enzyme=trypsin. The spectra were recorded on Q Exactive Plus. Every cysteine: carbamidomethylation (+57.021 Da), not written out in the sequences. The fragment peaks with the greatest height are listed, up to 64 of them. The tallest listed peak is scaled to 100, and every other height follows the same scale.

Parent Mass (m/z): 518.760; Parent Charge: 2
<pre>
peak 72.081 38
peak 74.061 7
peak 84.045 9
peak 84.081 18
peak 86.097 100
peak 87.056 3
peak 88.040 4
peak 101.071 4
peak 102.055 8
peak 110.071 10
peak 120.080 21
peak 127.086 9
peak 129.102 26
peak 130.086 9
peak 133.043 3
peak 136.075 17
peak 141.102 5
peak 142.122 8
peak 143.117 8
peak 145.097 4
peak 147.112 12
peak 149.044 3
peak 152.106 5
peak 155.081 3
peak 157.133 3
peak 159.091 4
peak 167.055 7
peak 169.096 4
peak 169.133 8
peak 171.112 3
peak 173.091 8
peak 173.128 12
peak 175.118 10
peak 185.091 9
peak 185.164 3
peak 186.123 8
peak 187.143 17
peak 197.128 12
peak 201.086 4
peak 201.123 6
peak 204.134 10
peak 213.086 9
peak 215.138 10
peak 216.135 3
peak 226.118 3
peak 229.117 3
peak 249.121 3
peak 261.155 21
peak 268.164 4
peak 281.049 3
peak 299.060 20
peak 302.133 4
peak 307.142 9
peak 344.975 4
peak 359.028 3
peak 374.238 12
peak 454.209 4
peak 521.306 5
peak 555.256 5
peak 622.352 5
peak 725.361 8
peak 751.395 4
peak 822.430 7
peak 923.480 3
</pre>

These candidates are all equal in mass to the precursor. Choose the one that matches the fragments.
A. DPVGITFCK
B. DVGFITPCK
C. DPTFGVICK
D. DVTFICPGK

A
b and y ions matched in the spectrum: 6 for A, 3 for B, 3 for C and 3 for D.

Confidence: very high, 99%
Explained peaks: 72.081 -> V immonium, 74.061 -> T immonium, 84.081 -> K-NH3 immonium, 86.097 -> L/I immonium, 88.040 -> a1, 120.080 -> F immonium, 129.102 -> y1-H2O, 130.086 -> y1-NH3, 133.043 -> C(cam) immonium, 147.112 -> y1, 185.091 -> a2, 213.086 -> b2, 307.142 -> y2, 454.209 -> y3, 555.256 -> y4, 725.361 -> y6